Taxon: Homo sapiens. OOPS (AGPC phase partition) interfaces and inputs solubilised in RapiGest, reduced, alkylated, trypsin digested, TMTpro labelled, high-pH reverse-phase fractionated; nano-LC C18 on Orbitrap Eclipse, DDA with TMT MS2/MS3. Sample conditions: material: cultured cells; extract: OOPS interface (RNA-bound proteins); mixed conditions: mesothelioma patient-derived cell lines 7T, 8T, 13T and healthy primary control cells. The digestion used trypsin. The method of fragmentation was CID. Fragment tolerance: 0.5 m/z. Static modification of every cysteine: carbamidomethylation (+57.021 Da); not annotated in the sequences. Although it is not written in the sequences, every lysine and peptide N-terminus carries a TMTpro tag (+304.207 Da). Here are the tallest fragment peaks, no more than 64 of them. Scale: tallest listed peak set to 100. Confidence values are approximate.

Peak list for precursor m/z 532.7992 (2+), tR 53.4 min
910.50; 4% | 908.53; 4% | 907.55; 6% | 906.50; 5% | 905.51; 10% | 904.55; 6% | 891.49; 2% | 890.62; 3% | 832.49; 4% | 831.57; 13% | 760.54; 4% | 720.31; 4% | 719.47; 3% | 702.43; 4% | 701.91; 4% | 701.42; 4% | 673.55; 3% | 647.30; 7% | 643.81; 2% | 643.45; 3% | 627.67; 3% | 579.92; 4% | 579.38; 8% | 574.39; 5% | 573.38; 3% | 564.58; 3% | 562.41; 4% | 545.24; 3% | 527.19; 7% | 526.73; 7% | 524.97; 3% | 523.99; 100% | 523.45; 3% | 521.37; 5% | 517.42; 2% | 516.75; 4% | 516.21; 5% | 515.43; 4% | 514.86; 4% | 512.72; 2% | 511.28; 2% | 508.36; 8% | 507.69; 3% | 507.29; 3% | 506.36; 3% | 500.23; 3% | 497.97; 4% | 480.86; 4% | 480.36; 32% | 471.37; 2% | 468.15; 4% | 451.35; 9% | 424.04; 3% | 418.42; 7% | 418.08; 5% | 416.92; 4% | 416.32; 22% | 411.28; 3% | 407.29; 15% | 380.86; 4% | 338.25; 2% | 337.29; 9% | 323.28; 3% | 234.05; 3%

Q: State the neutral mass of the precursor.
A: Subtract 1.00728 from the m/z and multiply the result by 2: 1063.584 Da.

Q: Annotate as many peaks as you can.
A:
- 234.05: y2
- 647.30: y7
- 418.42: b1
- 515.43: b2
- 673.55: b4
- 760.54: b5
- 831.57: b6
- 574.39: a3
- 523.99: precursor-H2O++
- 832.49: b6 isotope

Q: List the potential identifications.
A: LPSASAQS 95%

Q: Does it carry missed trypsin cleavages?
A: None.

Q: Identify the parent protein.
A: Large ribosomal subunit protein uL2m (MRPL2, Q5T653), residues 298 to 305.

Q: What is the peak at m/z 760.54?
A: mz=760.54; ion=b5; description=the first 5 residues (LPSAS), charge 1+